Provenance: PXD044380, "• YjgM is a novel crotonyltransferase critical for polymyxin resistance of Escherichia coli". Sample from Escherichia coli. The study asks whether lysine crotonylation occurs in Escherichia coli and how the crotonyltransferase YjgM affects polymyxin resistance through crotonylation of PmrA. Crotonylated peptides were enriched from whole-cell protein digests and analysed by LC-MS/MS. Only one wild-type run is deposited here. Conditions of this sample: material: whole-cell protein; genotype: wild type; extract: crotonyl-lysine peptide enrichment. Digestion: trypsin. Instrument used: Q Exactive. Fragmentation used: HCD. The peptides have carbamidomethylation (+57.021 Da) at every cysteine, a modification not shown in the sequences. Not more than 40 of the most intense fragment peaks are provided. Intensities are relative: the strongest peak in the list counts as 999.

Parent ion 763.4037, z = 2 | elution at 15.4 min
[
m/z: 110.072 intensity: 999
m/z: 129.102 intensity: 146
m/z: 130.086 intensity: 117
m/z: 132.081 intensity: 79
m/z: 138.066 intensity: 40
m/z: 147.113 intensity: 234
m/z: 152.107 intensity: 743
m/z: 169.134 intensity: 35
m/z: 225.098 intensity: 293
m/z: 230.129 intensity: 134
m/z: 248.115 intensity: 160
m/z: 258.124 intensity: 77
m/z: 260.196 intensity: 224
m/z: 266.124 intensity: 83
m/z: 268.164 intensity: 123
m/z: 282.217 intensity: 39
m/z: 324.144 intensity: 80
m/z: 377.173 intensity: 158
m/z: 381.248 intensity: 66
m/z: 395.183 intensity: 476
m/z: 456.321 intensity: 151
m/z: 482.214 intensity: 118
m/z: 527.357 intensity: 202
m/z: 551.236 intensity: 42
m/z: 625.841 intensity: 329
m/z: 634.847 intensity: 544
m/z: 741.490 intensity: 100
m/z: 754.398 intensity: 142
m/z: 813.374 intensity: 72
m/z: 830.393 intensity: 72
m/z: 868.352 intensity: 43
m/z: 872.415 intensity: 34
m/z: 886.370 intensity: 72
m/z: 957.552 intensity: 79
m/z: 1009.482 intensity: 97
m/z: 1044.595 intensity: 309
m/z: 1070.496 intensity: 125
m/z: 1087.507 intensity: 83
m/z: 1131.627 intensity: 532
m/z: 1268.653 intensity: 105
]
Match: AWHSSSETIAK[Crotonyl]IK
Confidence: confident, 99%
PTMs: crotonylation on K11
Formula: C69H108N18O21
Theoretical neutral mass: 1524.7936 Da
Intensity explained: 77%
Backbone bonds with an ion: 9 of 12
Species: Escherichia coli
Precursor neutral mass: 1524.793 Da
Order not fixed by the main ion series: A1-W2, S5-E7
Matched peaks: 110.072 -> immonium H, 129.102 -> y(1)-H2O, 130.086 -> y(1)-NH3, 147.113 -> y(1), 225.098 -> internal HS, 230.129 -> a(2), 258.124 -> b(2), 260.196 -> y(2), 268.164 -> internal AK[Crotonyl], 324.144 -> internal WH, 377.173 -> b(3)-H2O, 381.248 -> internal IAK[Crotonyl], 395.183 -> b(3), 456.321 -> y(3), 482.214 -> b(4), 527.357 -> y(4), 551.236 -> b(5)-H2O, 625.841 -> y(11)-H2O^2, 634.847 -> y(11)^2, 741.490 -> y(6), 754.398 -> p-H2O^2, 868.352 -> b(8)-H2O, 886.370 -> b(8), 1044.595 -> y(9), 1070.496 -> b(10), 1131.627 -> y(10)